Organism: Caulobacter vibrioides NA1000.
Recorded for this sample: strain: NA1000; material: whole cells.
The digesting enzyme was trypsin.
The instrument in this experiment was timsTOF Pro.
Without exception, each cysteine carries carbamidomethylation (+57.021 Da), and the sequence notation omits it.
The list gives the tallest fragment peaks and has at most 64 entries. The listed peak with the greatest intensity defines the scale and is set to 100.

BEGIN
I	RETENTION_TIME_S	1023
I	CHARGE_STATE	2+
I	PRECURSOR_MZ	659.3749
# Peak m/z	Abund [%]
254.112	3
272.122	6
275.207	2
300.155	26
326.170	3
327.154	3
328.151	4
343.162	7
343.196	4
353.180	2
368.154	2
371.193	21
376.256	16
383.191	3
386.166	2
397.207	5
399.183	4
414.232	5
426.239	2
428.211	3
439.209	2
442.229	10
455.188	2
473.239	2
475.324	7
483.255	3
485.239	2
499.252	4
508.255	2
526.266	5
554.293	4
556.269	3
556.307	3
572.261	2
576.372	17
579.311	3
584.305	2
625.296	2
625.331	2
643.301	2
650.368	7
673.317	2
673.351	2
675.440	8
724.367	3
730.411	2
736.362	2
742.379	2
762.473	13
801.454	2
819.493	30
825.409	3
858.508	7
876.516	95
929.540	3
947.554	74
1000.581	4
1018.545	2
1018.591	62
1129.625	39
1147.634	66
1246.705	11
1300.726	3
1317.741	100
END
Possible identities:
  AVEAAGGSVTVTKK	secure
Formula: C56H100N16O20
Backbone bonds with an ion: 12 of 13
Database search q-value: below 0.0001
From protein: Large ribosomal subunit protein uL15 (rplO, B8H4F3)
Species: Caulobacter vibrioides
Precursor neutral mass: 1316.735 Da
Stretches of unproven order: none
Peak annotations:
275.21  y2+ +KK
376.26  y3+ +T
475.32  y4+ +V
576.37  y5+ +T
675.44  y6+ +V
762.47  y7+ +S
819.49  y8+ +G
876.52  y9+ +G
947.55  y10+ +A
1018.59  y11+ +A
1147.63  y12+ +E
1246.71  y13+ +V
300.16  b3+ +AVE
371.19  b4+ +A
442.23  b5+ +A
499.25  b6+ +G
556.27  b7+ +G
643.30  b8+ +S
742.38  b9+ +V
858.51  y9-H2O+
929.54  y10-H2O+
1000.58  y11-H2O+
1129.63  y12-H2O+
353.18  b4-H2O+
625.30  b8-H2O+
724.37  b9-H2O+
825.41  b10-H2O+
343.20  a4+
650.37  prec-H2O++
1317.74  prec+